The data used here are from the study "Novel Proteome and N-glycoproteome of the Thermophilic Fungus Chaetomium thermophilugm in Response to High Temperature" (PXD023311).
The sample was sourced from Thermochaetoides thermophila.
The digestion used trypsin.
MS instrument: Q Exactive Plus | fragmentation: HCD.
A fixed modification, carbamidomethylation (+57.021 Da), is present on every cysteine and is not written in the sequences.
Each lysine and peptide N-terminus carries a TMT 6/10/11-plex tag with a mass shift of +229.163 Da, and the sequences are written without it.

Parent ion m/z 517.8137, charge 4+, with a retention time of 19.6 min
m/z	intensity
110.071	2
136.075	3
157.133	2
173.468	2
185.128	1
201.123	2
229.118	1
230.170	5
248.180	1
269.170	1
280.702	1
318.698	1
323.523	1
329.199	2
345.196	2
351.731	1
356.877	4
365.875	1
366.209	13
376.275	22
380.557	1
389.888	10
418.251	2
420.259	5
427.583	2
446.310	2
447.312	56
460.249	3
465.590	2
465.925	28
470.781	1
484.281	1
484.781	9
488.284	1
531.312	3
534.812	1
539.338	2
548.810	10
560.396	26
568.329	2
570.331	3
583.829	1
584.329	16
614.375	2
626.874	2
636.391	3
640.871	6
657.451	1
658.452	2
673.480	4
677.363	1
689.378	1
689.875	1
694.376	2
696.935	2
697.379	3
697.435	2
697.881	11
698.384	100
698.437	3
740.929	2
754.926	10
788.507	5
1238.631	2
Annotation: y1 376.275, y2 447.312, y3 560.396, y3^2+ 280.702, y4 673.480, y5 788.507, b1 345.196, b2^2+ 351.731, b3^2+ 420.259, b4^2+ 484.781, b4^3+ 323.523, b5^2+ 548.810, b5^3+ 366.209, b6^2+ 584.329, b6^3+ 389.888, b7^2+ 640.871, b7^3+ 427.583, b8^2+ 698.384, b8^3+ 465.925, b9^2+ 754.926, b8-H2O^2+ 689.378, b8-NH3^2+ 689.875, int(AL-CO) 157.133, int(AL) 185.128, int(LN(deam)-CO) 201.123, int(LN(deam)) 229.118, H immonium 110.071, intact tag 230.170
First choice: DKHEQALN(deam)ILAK (prob. 0.99)
Chemical formula: C84[13C]12H161N20[15N]3O26
Mass error: -1.9 ppm
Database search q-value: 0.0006
Protein: Major facilitator superfamily (MFS) profile domain-containing protein (CTHT_0057310, G0SCI1)
Location: 227-238
Stretches of unproven order: none